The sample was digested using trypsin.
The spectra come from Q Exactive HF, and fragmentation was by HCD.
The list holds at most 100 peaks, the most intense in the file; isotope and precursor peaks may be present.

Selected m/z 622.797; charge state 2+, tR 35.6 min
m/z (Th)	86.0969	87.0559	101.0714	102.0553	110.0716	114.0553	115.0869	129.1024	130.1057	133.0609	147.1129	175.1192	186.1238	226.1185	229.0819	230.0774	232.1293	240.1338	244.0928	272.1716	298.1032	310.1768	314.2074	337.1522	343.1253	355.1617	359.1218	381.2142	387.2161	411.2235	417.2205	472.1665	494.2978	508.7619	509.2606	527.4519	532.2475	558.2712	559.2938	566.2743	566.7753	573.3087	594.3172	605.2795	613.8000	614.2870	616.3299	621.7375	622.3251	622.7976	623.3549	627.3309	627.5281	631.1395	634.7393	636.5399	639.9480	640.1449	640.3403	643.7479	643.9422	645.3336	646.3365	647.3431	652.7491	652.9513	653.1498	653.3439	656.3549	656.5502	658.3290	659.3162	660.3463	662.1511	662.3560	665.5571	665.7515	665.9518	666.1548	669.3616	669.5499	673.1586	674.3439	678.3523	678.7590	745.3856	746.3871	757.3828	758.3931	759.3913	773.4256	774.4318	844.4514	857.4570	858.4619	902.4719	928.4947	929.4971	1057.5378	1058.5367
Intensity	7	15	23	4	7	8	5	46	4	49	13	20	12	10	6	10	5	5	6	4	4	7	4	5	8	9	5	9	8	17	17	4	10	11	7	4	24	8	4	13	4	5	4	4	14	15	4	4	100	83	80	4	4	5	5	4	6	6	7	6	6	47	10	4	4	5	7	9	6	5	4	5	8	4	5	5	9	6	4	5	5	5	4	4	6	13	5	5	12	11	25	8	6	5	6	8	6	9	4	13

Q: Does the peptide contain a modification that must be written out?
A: Yes, the following: acetylation on the N-terminus.

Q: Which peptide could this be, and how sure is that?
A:
- (ac)-ADNEKLDNQR: 99%

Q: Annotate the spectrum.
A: {"175.1192": "y1", "417.2205": "y3", "532.2475": "y4", "645.3336": "y5", "773.4256": "y6", "387.2161": "y6++", "902.4719": "y7", "508.7619": "y8++", "566.2743": "y9++", "114.0553": "b1", "229.0819": "b2", "343.1253": "b3", "472.1665": "b4", "613.8000": "precursor-H2O++", "614.2870": "precursor-NH3++", "622.7976": "precursor++", "359.1218": "internal DNE", "86.0969": "immonium L/I", "87.0559": "immonium N", "101.0714": "immonium Q", "102.0553": "immonium E", "509.2606": "y8++ M+1", "566.7753": "y9++ M+1", "646.3365": "y5 M+1", "647.3431": "y5 M+2", "774.4318": "y6 M+1"}

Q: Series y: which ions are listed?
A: y1, y3, y4, y5, y6, y7, y8 and y9.

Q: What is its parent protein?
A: Importin subunit alpha-3 (KPNA4, O00629), residues 2 to 11.

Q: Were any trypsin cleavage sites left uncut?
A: 1, C-terminal to K5.